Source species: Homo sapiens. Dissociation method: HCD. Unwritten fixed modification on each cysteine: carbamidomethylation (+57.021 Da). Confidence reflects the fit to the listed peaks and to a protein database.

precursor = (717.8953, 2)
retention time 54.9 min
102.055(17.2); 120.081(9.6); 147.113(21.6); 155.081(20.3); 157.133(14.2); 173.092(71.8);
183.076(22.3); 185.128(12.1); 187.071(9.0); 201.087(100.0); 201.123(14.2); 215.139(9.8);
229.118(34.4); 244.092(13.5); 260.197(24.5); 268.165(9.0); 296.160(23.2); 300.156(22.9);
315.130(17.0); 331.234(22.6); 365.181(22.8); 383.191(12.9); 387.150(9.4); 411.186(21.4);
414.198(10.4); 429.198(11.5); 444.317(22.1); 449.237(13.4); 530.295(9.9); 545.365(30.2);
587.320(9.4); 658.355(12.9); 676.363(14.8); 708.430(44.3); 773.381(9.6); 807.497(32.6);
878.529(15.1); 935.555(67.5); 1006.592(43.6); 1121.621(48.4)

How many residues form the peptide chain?
14 residues in total.

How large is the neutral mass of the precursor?
The neutral mass is 1433.776 Da, from (m/z − 1.00728) × 2.

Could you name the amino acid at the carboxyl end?
The residue is lysine (K).

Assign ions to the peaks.
147.113 → y1
260.197 → y2
331.234 → y3
444.317 → y4
545.365 → y5
708.430 → y6
807.497 → y7
878.529 → y8
935.555 → y9
1006.592 → y10
1121.621 → y11
201.087 → b2
429.198 → b4
183.076 → b2-H2O
296.160 → b3-H2O
411.186 → b4-H2O
102.055 → a1
173.092 → a2
157.133 → internal AL-CO
185.128 → internal AL
187.071 → internal DA
201.123 → internal LD-CO
215.139 → internal TL
229.118 → internal LD
244.092 → internal DAG
300.156 → internal ALD
315.130 → internal DAGA
449.237 → internal YTLA

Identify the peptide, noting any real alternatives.
#1 EALDAGAVYTLALK: 99%

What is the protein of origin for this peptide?
Cytosolic 10-formyltetrahydrofolate dehydrogenase (ALDH1L1, O75891), residues 507 to 520.

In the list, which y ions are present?
y1, y2, y3, y4, y5, y6, y7, y8, y9, y10 and y11.